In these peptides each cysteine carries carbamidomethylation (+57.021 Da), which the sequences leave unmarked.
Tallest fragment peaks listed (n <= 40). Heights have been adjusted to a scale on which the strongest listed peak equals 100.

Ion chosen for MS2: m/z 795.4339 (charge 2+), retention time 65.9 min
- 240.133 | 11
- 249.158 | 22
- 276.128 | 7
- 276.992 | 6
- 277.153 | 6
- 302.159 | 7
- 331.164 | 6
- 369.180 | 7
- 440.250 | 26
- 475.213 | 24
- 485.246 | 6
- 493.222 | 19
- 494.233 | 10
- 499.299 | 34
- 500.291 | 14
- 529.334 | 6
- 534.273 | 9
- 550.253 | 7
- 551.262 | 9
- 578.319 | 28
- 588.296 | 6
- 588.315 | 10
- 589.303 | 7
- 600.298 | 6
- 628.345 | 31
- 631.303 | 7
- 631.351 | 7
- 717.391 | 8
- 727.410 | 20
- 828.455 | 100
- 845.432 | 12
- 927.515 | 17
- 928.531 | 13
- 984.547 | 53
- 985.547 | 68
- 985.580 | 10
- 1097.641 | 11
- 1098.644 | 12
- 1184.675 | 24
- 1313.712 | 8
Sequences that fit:
#1 YIESLGVTVEPNLR (near certain)
Mods: none; Precursor mass error: +4.5 ppm; Observed mass: 1588.853 Da
Assignments: {"a2": 249.158, "b2": 277.153, "b4-H2O": 475.213, "b4": 493.222, "y4": 499.299, "b5-H2O": 588.296, "y5": 628.345, "y6": 727.410, "y7": 828.455, "b8-H2O": 845.432, "y8": 927.515, "y9": 984.547, "y10": 1097.641, "y10 M+1": 1098.644, "y11": 1184.675, "y12": 1313.712}

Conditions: Sample species: Flavobacterium johnsoniae. Enzyme used for proteolysis: trypsin. MS/MS acquired on timsTOF Pro.